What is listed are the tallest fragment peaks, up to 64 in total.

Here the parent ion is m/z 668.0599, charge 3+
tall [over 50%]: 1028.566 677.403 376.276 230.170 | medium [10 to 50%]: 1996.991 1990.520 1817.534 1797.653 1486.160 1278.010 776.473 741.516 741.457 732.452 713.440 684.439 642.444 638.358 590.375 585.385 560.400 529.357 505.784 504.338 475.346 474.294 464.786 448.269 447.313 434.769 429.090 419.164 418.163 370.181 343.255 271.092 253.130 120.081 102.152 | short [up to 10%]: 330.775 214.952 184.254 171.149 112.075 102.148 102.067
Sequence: (tmt)-LMPLGTADVVVSDVK(tmt) - 99%
Molecular formula: C84[13C]8H158N18[15N]2O26S; Monoisotopic mass: 2001.1586 Da; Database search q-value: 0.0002; Protein match: Multivesicular body subunit 12A (Mvb12a, Q6P777); Residues: 107-121; Protein's organism: Rattus norvegicus; Precursor neutral mass: 2001.158 Da; Stretches of unproven order: P3-L4, T6-D8
Matched peaks: 376.276 y1, 475.346 y2, 590.375 y3, 677.403 y4, 776.473 y5, 343.255 b1, 474.294 b2, 684.439 b4, 741.457 b5, 1028.566 b8, 230.170 cleaved tag

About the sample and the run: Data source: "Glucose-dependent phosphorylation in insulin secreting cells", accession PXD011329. Organism: Rattus norvegicus. Digestion protease: trypsin. MS used: LTQ Orbitrap Elite.